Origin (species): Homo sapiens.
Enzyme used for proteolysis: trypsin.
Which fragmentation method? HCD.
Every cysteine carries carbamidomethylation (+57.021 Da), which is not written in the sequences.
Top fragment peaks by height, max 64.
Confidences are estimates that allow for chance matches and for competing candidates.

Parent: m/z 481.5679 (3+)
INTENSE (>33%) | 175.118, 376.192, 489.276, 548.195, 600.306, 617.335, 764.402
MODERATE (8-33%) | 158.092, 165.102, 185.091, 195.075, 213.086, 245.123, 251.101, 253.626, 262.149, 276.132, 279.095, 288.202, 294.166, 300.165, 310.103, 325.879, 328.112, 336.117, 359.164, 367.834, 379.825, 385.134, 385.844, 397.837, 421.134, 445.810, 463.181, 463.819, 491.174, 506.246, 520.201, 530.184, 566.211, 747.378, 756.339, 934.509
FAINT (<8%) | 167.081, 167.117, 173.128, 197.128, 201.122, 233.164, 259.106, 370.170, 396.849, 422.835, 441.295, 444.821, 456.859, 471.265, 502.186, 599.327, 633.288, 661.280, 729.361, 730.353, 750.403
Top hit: [Acetyl]-STDYGIFQINSR
How sure: 0.99
Competing matches: none found
Molecular formula: C63H95N17O22
Calculated monoisotopic mass: 1441.6838 Da
Explained intensity: 63%
Cleavages seen: 8 of 11
Protein match: Lysozyme C (LYZ, P61626)
Neutral mass: 1441.682 Da
Peak labels:
  489.276 y4
  548.195 b5-H2O
  617.335 y5
  376.192 y3
  600.306 y5-NH3
  764.402 y6
  175.118 y1
  359.164 y3-NH3
  328.112 b3-H2O
  213.086 b2-H2O
  336.117 int DYG
  276.132 int FQ
  251.101 int DY-CO
  279.095 int DY
  566.211 b5
  262.149 y2
  300.165 y5-H2O²⁺
  747.378 y6-NH3
  158.092 y1-NH3
  491.174 b4-H2O
  245.123 y2-NH3
  934.509 y8
  661.280 b6-H2O
  599.327 y5-H2O
  471.265 y4-H2O